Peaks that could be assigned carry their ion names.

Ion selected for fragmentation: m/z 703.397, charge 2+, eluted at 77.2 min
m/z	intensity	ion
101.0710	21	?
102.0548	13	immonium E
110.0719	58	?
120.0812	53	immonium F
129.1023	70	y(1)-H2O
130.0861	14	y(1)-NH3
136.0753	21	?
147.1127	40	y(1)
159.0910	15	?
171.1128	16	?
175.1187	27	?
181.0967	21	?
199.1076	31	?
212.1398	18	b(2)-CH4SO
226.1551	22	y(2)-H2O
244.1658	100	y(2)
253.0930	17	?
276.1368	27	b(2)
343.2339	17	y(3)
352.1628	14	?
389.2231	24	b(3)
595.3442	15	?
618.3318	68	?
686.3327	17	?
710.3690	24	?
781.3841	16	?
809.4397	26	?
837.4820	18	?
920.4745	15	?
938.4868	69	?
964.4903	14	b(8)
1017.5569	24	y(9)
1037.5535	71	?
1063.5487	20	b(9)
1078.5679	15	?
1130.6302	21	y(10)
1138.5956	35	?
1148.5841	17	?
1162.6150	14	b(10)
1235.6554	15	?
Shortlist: {"M(ox)KIELFADVVPK": "99%"}
Elemental formula: C65H108N14O18S
Calculated mass: 1404.7687 Da
Intensity explained: 43%
Cleavages seen: 6 of 11
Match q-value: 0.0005

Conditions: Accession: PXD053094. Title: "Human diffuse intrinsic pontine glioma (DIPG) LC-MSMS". Material from Homo sapiens was analysed. Recorded for this sample: material: anti-Flag immunoprecipitate from whole-cell lysate; extract: Flag affinity pull-down, SDS-PAGE gel bands. Protein digestion was performed with trypsin. Fragment spectra were generated by HCD and measured on Q Exactive HF.